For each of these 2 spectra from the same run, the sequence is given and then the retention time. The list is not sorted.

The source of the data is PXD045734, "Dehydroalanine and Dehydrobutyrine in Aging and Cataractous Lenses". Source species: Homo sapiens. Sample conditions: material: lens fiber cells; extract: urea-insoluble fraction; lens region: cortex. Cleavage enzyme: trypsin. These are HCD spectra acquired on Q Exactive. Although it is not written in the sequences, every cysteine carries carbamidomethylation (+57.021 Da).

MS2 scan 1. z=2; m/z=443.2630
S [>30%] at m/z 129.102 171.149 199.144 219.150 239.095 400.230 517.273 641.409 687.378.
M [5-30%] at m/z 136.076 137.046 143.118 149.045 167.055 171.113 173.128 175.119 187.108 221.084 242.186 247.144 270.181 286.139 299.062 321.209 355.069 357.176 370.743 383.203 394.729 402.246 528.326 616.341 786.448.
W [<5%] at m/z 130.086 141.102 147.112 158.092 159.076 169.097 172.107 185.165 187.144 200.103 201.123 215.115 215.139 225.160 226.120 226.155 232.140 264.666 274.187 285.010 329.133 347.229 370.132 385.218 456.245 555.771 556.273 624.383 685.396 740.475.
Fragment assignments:
y1+ 175.119
y2+ 232.140
y4+ 402.246
y5+ 517.273
y6+ 616.341
y7+ 687.378
y8+ 786.448
b2+ 199.144
b3+ 270.181
y1-NH3+ 158.092
y2-NH3+ 215.115
y4-NH3+ 385.218
a2+ 171.149
a3+ 242.186
int(VA-CO) 143.118
int(VA) 171.113
int(AVD) 286.139
int(AVDA) 357.176
Best hit: VVAVDAVGR
Probability: 99%
Elution time: 29.7 minutes

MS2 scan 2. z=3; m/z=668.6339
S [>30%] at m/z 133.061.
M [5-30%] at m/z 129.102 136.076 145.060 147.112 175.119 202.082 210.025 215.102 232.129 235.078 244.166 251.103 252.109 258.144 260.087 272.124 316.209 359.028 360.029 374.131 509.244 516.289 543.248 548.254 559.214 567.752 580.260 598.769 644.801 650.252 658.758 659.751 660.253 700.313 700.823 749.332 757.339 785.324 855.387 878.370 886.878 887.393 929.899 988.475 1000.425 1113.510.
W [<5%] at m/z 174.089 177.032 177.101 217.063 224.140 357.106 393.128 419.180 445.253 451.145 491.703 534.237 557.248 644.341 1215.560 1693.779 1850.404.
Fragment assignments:
y1+ 133.061
y2+ 232.129
b2+ 252.109
b4+ 509.244
b6+ 785.324
b8+ 1000.425
b9+ 1113.510
b9++ 557.248
b12++ 700.313
b13++ 757.339
b16++ 886.878
y2-NH3+ 215.102
b8-H2O++ 491.703
b9-H2O++ 548.254
b10-H2O++ 598.769
b16-NH3++ 878.370
int(SGD) 260.087
int(GDV) 272.124
int(NSGD) 374.131
Best hit: NHKEEM[Oxidation]SQLTGQNSGDVN
Probability: 99%
Elution time: 23.2 minutes